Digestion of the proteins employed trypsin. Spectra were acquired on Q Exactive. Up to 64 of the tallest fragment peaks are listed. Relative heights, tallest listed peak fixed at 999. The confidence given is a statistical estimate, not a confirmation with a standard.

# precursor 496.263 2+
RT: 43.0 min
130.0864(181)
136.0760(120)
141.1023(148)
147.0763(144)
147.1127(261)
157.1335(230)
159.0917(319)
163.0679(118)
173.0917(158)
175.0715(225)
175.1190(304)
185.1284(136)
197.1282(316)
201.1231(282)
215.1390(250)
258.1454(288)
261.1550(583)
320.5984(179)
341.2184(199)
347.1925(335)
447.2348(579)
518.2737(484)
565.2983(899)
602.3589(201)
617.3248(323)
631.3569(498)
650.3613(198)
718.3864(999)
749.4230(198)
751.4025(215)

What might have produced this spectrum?
SSVSLAWNK [almost certain, 99%]

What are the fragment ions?
130.0864 y1-NH3+; 147.0763 a2+; 147.1127 y1+; 157.1335 LA-CO internal; 159.0917 Imm-W; 175.0715 b2+; 185.1284 LA internal; 201.1231 SL internal; 261.1550 y2+; 447.2348 y3+; 518.2737 y4+; 631.3569 y5+; 718.3864 y6+

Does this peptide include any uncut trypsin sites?
None.